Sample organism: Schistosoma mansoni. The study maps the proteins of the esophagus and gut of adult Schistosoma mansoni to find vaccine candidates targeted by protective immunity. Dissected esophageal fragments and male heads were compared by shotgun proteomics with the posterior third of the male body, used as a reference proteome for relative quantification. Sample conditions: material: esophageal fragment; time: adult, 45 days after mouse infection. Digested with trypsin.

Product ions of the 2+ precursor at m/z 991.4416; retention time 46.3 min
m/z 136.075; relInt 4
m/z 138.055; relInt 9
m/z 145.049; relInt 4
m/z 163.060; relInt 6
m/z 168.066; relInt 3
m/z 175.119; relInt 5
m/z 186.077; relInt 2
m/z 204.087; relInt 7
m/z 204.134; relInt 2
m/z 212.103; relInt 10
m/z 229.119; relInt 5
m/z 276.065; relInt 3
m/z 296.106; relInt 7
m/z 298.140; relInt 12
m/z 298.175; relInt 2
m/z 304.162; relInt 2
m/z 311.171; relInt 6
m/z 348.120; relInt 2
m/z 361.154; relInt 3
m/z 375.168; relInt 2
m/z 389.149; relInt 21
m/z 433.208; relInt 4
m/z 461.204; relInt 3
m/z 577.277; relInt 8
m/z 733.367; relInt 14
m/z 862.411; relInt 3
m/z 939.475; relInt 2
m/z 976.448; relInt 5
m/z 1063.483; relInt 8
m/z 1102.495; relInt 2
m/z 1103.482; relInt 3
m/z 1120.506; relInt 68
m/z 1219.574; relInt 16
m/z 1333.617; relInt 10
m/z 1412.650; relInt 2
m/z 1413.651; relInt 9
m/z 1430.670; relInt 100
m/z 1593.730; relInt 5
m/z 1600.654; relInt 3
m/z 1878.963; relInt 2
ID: LDC[Carbamidomethyl]YPNVGSNEGVC[Carbamidomethyl]IER (secure, 99%)
Modified residues: carbamidomethylation on C3 and carbamidomethylation on C14 | Calculated monoisotopic mass: 1980.8670 Da | Error: +0.9 ppm | Bond coverage: 13 of 16 | From protein: Putative alpha-glucosidase (A0A3Q0KD49) | Residues: 34-50 | Precursor neutral mass: 1980.869 Da
Fragment ions:
  136.075 imm Y
  175.119 y1+
  212.103 internal PN
  229.119 b2+
  276.065 internal DC[Carbamidomethyl]
  304.162 y2+
  311.171 internal PNV
  361.154 a3+
  375.168 internal YPN
  389.149 b3+
  577.277 y4+
  733.367 y6+
  862.411 y7+
  976.448 y8+
  1063.483 y9+
  1102.495 y10-H2O+
  1103.482 y10-NH3+
  1120.506 y10+
  1219.574 y11+
  1333.617 y12+
  1412.650 y13-H2O+
  1413.651 y13-NH3+
  1430.670 y13+
  1593.730 y14+